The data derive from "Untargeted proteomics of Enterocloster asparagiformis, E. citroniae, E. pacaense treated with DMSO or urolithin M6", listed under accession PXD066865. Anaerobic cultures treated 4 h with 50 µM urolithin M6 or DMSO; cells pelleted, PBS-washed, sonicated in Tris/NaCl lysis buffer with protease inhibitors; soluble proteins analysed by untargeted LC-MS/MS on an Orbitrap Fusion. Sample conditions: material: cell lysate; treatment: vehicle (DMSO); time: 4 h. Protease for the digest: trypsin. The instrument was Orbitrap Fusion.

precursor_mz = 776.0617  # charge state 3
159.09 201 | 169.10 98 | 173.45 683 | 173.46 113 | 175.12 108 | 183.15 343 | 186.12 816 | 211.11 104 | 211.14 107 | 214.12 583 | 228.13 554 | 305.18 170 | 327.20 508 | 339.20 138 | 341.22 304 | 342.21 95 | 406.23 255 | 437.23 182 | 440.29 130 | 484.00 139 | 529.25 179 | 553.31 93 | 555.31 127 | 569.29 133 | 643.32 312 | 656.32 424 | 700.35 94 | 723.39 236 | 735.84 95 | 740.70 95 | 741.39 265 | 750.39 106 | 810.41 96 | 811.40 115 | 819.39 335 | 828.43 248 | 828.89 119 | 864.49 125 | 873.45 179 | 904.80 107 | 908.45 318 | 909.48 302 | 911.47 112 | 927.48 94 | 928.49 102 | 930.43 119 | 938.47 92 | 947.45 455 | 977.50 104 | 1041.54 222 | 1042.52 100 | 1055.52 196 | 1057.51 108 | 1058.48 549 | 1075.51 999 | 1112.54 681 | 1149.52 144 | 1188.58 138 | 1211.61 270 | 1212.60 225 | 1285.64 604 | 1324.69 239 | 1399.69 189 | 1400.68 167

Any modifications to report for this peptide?
No, there is none to report.

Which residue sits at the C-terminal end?
K (lysine).

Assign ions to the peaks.
305.18 y3+ +TGK | 406.23 y4+ +T | 569.29 y5+ +Y | 656.32 y6+ +S | 819.39 y7+ +Y | 947.45 y8+ +Q | 1075.51 y9+ +Q | 1188.58 y10+ +I | 1285.64 y11+ +P | 643.32 y11++ | 1399.69 y12+ +N | 700.35 y12++ | 214.12 b2+ +NV | 327.20 b3+ +L | 440.29 b4+ +L | 555.31 b5+ +D | 741.39 b6+ +W | 828.43 b7+ +S | 927.48 b8+ +V | 1041.54 b9+ +N | 930.43 y8-NH3+ | 1057.51 y9-H2O+ | 1058.48 y9-NH3+ | 529.25 y9-H2O++ | 723.39 b6-H2O+ | 810.41 b7-H2O+ | 811.40 b7-NH3+ | 909.48 b8-H2O+ | 186.12 a2+ | 183.15 internal PI-CO | 211.14 internal PI | 339.20 internal PIQ | 159.09 W immonium | 928.49 b8+ isotope

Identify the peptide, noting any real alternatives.
NVLLDWSVNPIQQYSYTTGK [99%]

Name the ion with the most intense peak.
At m/z 1075.51: y9+, corresponding to the last 9 residues (QQYSYTTGK), charge 1+.

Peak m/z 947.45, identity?
Peak m/z 947.45 -> y8+: the last 8 residues (QYSYTTGK), charge 1+.

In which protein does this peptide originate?
NYN domain-containing protein (GPL26_01920, A0AA41FBM5, Enterocloster citroniae), residues 54 to 73; the same sequence is also encoded elsewhere (other genes: 3).

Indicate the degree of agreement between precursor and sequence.
The deviation from the calculated m/z of 776.0620 is -0.4 ppm.